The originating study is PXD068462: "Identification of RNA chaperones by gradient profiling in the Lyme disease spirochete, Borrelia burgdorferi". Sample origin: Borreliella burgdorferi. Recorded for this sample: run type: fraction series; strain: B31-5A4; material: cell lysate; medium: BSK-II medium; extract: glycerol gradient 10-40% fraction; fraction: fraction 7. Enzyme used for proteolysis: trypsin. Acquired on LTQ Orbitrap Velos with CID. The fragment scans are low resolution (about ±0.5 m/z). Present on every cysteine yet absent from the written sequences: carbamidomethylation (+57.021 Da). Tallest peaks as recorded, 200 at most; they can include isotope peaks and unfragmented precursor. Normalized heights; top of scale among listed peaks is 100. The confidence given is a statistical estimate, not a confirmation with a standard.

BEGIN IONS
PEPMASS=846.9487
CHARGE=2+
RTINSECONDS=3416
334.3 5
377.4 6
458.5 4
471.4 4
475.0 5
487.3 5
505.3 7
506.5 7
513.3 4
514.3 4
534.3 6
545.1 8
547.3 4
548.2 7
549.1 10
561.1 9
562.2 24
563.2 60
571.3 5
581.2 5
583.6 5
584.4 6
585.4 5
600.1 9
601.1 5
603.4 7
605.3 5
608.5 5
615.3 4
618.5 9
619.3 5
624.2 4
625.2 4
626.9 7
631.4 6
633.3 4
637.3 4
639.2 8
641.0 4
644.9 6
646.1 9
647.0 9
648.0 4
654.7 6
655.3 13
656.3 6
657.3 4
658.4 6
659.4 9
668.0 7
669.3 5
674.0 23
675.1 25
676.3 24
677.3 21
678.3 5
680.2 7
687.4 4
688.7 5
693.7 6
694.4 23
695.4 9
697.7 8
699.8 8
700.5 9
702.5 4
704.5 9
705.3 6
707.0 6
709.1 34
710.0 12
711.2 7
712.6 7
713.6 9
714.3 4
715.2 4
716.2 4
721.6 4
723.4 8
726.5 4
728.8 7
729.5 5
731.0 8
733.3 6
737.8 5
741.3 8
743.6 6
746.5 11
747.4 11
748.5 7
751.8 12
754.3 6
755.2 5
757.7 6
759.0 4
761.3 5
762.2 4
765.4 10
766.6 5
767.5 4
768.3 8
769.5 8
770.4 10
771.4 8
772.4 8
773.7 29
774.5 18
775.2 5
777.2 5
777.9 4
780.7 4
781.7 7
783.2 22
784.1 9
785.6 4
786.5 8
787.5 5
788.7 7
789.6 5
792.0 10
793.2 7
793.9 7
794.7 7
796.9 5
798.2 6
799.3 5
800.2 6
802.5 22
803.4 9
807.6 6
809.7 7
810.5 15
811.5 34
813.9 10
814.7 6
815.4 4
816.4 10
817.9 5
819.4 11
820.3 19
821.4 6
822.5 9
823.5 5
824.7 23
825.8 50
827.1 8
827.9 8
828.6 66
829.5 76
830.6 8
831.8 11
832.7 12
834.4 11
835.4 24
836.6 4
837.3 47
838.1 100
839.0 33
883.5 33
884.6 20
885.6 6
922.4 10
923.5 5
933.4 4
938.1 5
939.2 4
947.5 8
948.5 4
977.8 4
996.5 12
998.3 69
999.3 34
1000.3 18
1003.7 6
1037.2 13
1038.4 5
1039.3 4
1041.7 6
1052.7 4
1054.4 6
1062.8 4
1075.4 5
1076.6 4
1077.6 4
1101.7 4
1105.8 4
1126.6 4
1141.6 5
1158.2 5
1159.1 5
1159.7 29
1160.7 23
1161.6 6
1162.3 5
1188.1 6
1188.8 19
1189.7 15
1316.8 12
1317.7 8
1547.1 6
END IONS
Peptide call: FEGSIYIHQIKTEK
Certainty: 99%
Molecular formula: C78H121N19O23 | Mass error: -3.2 ppm | Bonds covered: 9 of 13 | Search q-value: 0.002 | Protein: Chaperonin GroEL (groEL, P0C923) | Location: 460-473 | Measured neutral mass: 1691.883 Da | Peptide ends: one end was not made by the enzyme
Explained peaks: 334.3: b3, 505.3: y4, 534.3: b5, 618.5: y5, 709.1: y12^2, 746.5: y6, 810.5: b7, 838.1: prec-18^2, 883.5: y7, 884.6: y7 M+1, 947.5: b8, 948.5: b8 M+1, 996.5: y8, 1141.6: y9-18, 1159.7: y9, 1160.7: y9 M+1, 1188.8: b10, 1189.7: b10 M+1, 1316.8: b11, 1317.7: b11 M+1